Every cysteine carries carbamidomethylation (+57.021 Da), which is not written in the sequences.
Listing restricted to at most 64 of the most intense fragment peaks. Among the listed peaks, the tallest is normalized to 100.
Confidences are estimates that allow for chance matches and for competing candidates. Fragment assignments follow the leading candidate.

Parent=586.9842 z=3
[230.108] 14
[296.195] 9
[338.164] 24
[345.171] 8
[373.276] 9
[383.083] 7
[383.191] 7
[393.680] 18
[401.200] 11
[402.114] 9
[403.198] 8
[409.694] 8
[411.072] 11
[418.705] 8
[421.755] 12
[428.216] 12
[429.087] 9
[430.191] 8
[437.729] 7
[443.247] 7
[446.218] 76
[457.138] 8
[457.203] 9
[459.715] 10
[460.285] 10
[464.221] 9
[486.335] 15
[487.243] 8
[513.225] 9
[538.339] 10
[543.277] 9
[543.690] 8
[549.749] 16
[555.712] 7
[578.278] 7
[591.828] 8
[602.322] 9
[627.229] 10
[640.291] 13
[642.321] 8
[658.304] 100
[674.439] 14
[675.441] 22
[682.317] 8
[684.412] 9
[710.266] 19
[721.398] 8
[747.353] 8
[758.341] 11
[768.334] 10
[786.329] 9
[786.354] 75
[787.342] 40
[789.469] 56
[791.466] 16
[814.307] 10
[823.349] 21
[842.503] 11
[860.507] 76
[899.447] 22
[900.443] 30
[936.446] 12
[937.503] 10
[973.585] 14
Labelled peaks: 674.44 y6 | 789.47 y7 | 860.51 y8 | 973.59 y9 | 345.17 b3 | 446.22 b4 | 543.28 b5 | 658.30 b6 | 786.35 b7 | 393.68 b7(2+) | 899.45 b8 | 842.50 y8-18 | 421.76 y8-18(2+) | 428.22 b4-18 | 640.29 b6-18 | 768.33 b7-18 | 401.20 internal LADT | 443.25 internal DTLI
ID: RGMTPDQLADTLISLK [firm, 99%]
Mods: none
Formula: C75H131N21O25S
Backbone bonds with an ion: 8 of 15
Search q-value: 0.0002
Protein: Large ribosomal subunit protein uL29 (rpmC, B8H4E2)
Position in protein: 7-22
Organism: Caulobacter vibrioides
Measured neutral mass: 1757.931 Da

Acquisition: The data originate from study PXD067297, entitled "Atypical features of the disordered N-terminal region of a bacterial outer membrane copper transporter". Sample from Caulobacter vibrioides NA1000. Sample conditions: strain: NA1000; medium: PYE. For digestion, trypsin was used. Analysis was carried out on timsTOF Pro.